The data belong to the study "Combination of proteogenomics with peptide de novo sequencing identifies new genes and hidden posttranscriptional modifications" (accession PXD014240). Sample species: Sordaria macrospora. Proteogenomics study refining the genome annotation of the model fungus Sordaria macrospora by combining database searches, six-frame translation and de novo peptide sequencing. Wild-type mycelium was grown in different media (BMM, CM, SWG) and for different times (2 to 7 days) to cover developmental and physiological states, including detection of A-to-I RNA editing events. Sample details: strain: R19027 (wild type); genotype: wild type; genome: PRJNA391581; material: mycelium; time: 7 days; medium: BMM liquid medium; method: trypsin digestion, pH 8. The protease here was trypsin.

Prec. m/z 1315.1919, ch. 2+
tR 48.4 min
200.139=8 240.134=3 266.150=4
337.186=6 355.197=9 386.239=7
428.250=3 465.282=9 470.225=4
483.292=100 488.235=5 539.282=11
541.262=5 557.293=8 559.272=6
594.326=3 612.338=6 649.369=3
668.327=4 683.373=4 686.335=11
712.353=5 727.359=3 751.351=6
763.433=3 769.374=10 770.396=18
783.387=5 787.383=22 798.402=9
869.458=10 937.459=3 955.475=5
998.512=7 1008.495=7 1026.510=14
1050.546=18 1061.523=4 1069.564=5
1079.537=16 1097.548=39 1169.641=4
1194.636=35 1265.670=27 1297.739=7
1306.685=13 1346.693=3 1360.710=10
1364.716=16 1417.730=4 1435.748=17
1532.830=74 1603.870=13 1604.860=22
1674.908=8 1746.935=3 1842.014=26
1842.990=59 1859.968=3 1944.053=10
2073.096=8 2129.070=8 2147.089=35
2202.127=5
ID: EVAKEETPAAAPAVAPVEVSAEPPAAK (99%)
Mods: none; Formula: C116H189N29O40; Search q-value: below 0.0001; Taxon: Sordaria macrospora; Precursor neutral mass: 2628.369 Da
Ion assignments: {"y2-18": 200.14, "int PAA": 240.13, "int PPA": 266.15, "int PPAA": 337.19, "y4": 386.24, "b4": 428.25, "y5": 483.29, "int KEET": 488.24, "b5-18": 539.28, "b5": 557.29, "y6-18": 594.33, "y6": 612.34, "b6-18": 668.33, "y7": 683.37, "b6": 686.34, "b7-18": 769.37, "y8": 770.40, "b7": 787.38, "b9-18": 937.46, "b9": 955.48, "y10": 998.51, "b10-18": 1008.50, "b10": 1026.51, "b11-18": 1079.54, "b11": 1097.55, "y12": 1194.64, "y13": 1265.67, "p-17(2+)": 1306.69, "b14-18": 1346.69, "b14": 1364.72, "b15-18": 1417.73, "b15": 1435.75, "y16": 1532.83, "y17": 1603.87, "y17 M+1": 1604.86, "y18": 1674.91, "y20": 1842.99, "b19": 1859.97, "y21": 1944.05, "y22": 2073.10, "b22-18": 2129.07, "b22": 2147.09, "y23": 2202.13}